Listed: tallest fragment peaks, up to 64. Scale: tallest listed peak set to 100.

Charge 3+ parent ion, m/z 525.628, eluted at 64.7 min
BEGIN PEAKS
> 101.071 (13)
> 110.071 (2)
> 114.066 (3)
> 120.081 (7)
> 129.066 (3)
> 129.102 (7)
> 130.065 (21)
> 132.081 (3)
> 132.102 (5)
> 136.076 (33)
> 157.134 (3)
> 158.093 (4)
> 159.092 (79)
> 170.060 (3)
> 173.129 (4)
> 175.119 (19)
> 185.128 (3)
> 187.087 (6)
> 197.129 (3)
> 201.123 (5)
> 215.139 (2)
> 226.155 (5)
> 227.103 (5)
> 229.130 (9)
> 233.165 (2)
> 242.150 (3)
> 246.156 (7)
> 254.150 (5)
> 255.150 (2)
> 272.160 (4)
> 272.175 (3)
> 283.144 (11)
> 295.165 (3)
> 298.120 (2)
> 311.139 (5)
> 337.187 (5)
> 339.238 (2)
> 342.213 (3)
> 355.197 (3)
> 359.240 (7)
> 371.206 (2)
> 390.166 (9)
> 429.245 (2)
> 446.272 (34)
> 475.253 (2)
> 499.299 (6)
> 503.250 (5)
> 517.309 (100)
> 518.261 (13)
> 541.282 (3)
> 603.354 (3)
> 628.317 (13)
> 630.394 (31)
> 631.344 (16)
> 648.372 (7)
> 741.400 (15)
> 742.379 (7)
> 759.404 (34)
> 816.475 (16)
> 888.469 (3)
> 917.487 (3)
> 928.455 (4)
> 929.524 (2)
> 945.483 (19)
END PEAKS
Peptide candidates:
1) KPEYLQWLASLAR, near certain, 99%
Formula: C74H115N19O19; Monoisotopic mass: 1573.8617 Da; Intensity explained: 81%; Bonds covered: 11 of 12; Measured neutral mass: 1573.862 Da
Identified fragments:
BEGIN PEAKS
> 101.071 (13) (Imm-Q)
> 110.071 (2) (n/a)
> 114.066 (3) (n/a)
> 120.081 (7) (n/a)
> 129.066 (3) (n/a)
> 129.102 (7) (n/a)
> 130.065 (21) (n/a)
> 132.081 (3) (n/a)
> 132.102 (5) (n/a)
> 136.076 (33) (Imm-Y)
> 157.134 (3) (internal LA-CO)
> 158.093 (4) (y1-NH3)
> 159.092 (79) (Imm-W)
> 170.060 (3) (n/a)
> 173.129 (4) (internal SL-CO)
> 175.119 (19) (y1)
> 185.128 (3) (internal LA)
> 187.087 (6) (n/a)
> 197.129 (3) (n/a)
> 201.123 (5) (internal SL)
> 215.139 (2) (n/a)
> 226.155 (5) (b2)
> 227.103 (5) (internal PE)
> 229.130 (9) (y2-NH3)
> 233.165 (2) (n/a)
> 242.150 (3) (internal LQ)
> 246.156 (7) (y2)
> 254.150 (5) (internal LAS-H2O)
> 255.150 (2) (n/a)
> 272.160 (4) (internal LAS)
> 272.175 (3) (n/a)
> 283.144 (11) (n/a)
> 295.165 (3) (n/a)
> 298.120 (2) (n/a)
> 311.139 (5) (n/a)
> 337.187 (5) (b3-H2O)
> 339.238 (2) (n/a)
> 342.213 (3) (y3-NH3)
> 355.197 (3) (b3)
> 359.240 (7) (y3)
> 371.206 (2) (internal WLA)
> 390.166 (9) (internal PEY)
> 429.245 (2) (y4-NH3)
> 446.272 (34) (y4)
> 475.253 (2) (n/a)
> 499.299 (6) (y5-H2O)
> 503.250 (5) (internal PEYL)
> 517.309 (100) (y5)
> 518.261 (13) (b4)
> 541.282 (3) (n/a)
> 603.354 (3) (a5)
> 628.317 (13) (n/a)
> 630.394 (31) (y6)
> 631.344 (16) (b5)
> 648.372 (7) (n/a)
> 741.400 (15) (b6-H2O)
> 742.379 (7) (b6-NH3)
> 759.404 (34) (b6)
> 816.475 (16) (y7)
> 888.469 (3) (n/a)
> 917.487 (3) (a7)
> 928.455 (4) (b7-NH3)
> 929.524 (2) (n/a)
> 945.483 (19) (b7)
END PEAKS

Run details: The digestion used trypsin. The fragments were produced by HCD.